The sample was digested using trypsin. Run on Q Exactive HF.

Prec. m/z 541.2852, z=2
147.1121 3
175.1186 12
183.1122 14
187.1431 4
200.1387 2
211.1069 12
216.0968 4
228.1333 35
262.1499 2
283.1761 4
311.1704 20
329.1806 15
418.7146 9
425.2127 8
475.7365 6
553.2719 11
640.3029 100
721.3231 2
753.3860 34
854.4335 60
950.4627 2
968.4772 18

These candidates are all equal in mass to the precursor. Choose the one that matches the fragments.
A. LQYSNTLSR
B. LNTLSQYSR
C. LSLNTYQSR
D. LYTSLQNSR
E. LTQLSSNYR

It's B: LNTLSQYSR. Matches among the b and y ions: 3 for A, 10 for B, 4 for C, 3 for D and 2 for E.

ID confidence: almost certain, 99%
Peaks accounted for:
m/z 640.3029: y5+
m/z 854.4335: y7+
m/z 228.1333: b2+
m/z 753.3860: y6+
m/z 311.1704: b3-H2O+
m/z 968.4772: y8+
m/z 329.1806: b3+
m/z 211.1069: b2-NH3+
m/z 175.1186: y1+
m/z 553.2719: y4+
m/z 418.7146: y7-H2O++
m/z 425.2127: y3+
m/z 475.7365: y8-H2O++
m/z 216.0968: internal-NT
m/z 262.1499: y2+
m/z 200.1387: a2+
m/z 950.4627: y8-H2O+